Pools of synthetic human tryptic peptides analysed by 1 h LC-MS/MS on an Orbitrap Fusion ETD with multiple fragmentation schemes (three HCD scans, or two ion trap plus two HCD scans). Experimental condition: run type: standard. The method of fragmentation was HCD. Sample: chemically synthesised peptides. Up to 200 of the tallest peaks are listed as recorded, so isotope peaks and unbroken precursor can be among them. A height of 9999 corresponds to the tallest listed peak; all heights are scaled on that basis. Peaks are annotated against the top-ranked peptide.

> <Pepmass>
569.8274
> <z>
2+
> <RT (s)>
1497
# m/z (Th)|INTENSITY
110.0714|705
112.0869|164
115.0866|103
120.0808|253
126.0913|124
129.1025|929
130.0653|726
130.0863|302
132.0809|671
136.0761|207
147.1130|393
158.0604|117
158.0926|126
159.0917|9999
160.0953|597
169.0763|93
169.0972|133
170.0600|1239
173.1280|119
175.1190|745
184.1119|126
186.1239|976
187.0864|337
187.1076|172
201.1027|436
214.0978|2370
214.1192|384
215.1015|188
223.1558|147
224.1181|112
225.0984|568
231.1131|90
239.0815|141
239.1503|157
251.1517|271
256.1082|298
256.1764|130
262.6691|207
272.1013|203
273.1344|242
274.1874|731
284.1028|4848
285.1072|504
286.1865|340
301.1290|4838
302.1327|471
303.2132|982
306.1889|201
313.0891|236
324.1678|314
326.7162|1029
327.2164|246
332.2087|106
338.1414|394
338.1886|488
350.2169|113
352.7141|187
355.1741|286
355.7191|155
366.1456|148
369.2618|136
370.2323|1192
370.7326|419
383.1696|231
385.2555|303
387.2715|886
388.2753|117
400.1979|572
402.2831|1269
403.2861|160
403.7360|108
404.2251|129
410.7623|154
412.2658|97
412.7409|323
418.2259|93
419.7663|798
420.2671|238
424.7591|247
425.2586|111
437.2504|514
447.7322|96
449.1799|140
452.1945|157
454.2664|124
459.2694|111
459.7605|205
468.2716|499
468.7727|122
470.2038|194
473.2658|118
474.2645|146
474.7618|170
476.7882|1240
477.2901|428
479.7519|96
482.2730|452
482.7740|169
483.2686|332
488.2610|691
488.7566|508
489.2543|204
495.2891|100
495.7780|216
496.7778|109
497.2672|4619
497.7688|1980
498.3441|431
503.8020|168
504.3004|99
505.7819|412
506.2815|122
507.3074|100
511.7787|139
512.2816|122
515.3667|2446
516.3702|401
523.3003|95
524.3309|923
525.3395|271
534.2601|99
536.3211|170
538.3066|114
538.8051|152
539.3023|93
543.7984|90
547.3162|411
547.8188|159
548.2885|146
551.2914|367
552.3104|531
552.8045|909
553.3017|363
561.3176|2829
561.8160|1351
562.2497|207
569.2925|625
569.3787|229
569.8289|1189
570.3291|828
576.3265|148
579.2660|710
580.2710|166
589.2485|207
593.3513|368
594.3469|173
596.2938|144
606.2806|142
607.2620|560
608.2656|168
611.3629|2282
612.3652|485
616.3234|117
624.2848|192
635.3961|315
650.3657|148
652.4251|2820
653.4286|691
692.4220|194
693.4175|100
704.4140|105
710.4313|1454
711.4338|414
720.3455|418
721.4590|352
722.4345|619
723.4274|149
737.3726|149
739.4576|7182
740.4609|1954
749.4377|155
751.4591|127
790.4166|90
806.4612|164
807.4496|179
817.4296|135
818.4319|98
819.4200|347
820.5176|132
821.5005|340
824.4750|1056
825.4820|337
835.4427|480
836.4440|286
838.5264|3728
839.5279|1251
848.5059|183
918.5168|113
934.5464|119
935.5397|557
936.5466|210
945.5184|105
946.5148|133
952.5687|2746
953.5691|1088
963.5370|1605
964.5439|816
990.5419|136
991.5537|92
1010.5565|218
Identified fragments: H immonium (110.0714), R-NH3 immonium (112.0869), y1-H2O (129.1025), y1-NH3 (130.0863), y1 (147.1130), W immonium (159.0917), W immonium isotope (160.0953), internal VS-H2O (169.0972), internal NV-CO (186.1239), internal VS (187.1076), internal NV (214.1192), internal HL-CO (223.1558), internal SH (225.0984), internal HL (251.1517), internal VR (256.1764), a2 (273.1344), b2-NH3 (284.1028), b2-NH3 isotope (285.1072), y2-NH3 (286.1865), b2 (301.1290), b2 isotope (302.1327), y2 (303.2132), internal VSH (324.1678), y5++ (326.7162), y5++ isotope (327.2164), internal HLV (350.2169), internal LVR (369.2618), y6++ (370.2323), y6++ isotope (370.7326), b3-NH3 (383.1696), y3-NH3 (385.2555), b3 (400.1979), y3 (402.2831), y3 isotope (403.2861), y7-H2O++ (410.7623), y7++ (419.7663), y7++ isotope (420.2671), internal VSHL (437.2504), y8-NH3++ (468.2716), y8-NH3++ isotope (468.7727), b4-NH3 (470.2038), y8++ (476.7882), y8++ isotope (477.2901), b8-NH3++ (488.2610), y4-NH3 (498.3441), y4 (515.3667), y4 isotope (516.3702), precursor-NH3++ (561.3176), precursor-NH3++ isotope (561.8160), precursor++ (569.8289), precursor++ isotope (570.3291), a5 (596.2938), b5-H2O (606.2806), b5-NH3 (607.2620), b5-NH3 isotope (608.2656), b5 (624.2848), y5-NH3 (635.3961), y5 (652.4251), y5 isotope (653.4286), b6-NH3 (720.3455), y6-NH3 (722.4345), b6 (737.3726), y6 (739.4576), y6 isotope (740.4609), b7-NH3 (819.4200), y7-H2O (820.5176), y7-NH3 (821.5005), y7 (838.5264), y7 isotope (839.5279), y8-NH3 (935.5397), y8-NH3 isotope (936.5466), y8 (952.5687), y8 isotope (953.5691)
Possible sequences:
1) WNVSHLVRK: 0.99
Theoretical neutral mass: 1137.6407 Da; Observed mass: 1137.640 Da